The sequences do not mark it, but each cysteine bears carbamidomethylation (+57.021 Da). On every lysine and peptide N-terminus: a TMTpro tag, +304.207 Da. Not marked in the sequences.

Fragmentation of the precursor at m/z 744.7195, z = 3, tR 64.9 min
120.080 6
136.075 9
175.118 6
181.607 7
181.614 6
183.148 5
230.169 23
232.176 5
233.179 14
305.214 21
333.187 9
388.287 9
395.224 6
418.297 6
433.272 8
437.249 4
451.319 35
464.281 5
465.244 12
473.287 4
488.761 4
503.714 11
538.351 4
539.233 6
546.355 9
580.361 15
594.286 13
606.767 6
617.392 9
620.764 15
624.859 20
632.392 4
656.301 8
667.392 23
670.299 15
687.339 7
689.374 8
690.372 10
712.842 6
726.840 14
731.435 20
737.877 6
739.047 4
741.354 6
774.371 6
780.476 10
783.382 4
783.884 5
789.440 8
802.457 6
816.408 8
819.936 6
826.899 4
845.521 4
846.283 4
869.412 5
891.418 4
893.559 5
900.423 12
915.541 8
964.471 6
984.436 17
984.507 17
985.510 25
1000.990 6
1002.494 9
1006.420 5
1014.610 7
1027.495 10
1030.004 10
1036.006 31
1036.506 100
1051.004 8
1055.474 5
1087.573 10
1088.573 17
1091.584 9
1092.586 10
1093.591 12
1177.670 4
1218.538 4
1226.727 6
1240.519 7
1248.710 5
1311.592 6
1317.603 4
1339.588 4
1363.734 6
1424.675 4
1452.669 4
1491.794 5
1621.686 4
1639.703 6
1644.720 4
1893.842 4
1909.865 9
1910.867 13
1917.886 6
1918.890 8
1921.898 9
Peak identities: none made
Sequence: unassigned

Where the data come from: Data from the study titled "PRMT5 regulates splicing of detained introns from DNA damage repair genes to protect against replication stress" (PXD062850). The sample comes from Homo sapiens. Sample details: material: Merkel cell carcinoma cells. The peptides result from digestion with trypsin. Run on Orbitrap Eclipse, fragmented with HCD.